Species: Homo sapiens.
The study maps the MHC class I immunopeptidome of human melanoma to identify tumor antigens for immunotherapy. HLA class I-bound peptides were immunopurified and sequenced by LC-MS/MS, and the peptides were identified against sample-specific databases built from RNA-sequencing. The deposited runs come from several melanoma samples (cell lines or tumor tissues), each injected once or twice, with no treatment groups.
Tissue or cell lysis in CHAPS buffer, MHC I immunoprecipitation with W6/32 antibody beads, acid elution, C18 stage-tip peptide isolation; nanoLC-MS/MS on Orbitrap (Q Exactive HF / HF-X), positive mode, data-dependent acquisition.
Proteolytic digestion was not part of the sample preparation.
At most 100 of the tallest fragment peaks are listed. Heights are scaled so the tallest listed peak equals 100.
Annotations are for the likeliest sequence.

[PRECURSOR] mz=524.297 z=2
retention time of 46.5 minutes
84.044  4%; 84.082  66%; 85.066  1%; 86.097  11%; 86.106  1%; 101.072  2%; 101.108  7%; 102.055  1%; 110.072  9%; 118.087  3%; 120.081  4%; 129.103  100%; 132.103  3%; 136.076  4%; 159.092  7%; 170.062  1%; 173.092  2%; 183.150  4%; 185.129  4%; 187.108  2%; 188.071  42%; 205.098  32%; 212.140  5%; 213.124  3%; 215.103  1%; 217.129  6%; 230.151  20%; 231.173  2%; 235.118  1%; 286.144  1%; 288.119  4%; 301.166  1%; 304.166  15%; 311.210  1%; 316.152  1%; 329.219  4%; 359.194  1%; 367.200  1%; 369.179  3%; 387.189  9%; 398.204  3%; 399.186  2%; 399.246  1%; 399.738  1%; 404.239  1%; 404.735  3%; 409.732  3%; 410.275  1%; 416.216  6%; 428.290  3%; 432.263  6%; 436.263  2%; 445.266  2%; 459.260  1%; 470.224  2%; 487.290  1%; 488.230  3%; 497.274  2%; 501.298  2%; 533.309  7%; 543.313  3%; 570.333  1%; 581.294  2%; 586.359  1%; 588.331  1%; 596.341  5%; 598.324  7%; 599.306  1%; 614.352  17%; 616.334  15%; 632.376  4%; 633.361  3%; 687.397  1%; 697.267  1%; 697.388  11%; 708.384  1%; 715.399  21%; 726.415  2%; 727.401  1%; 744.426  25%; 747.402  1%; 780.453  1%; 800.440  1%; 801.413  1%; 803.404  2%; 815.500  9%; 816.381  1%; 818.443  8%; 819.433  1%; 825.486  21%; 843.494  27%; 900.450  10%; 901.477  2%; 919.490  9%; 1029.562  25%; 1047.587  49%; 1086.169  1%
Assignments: 205.098 y1 +W | 304.166 y2 +V | 432.263 y3 +K | 533.309 y4 +T | 632.376 y5 +V | 747.402 y6 +D | 818.443 y7 +A | 919.490 y8 +T | 230.151 b2 +KT | 416.216 b4 +AD | 616.334 b6 +VT | 744.426 b7 +K | 843.494 b8 +V | 800.440 y7-H2O | 801.413 y7-NH3 | 901.477 y8-H2O | 212.140 b2-H2O | 213.124 b2-NH3 | 398.204 b4-H2O | 399.186 b4-NH3 | 497.274 b5-H2O | 598.324 b6-H2O | 599.306 b6-NH3 | 726.415 b7-H2O | 727.401 b7-NH3 | 825.486 b8-H2O | 101.108 a1 | 815.500 a8 | 1047.587 precursor | 288.119 int(TAD) | 311.210 int(VTK-H2O) | 316.152 int(DVT) | 329.219 int(VTK) | 387.189 int(TADV) | 428.290 int(VTKV) | 84.082 immonium K-NH3 | 159.092 immonium W
Shortlist: {"KTADVTKVW": 0.99}
Calculated mass: 1046.5760 Da | Source protein: RCC1-like G exchanging factor-like protein (RCC1L, Q96I51) | Species: Homo sapiens | Precursor neutral mass: 1046.579 Da | Order not shown by the fragments: none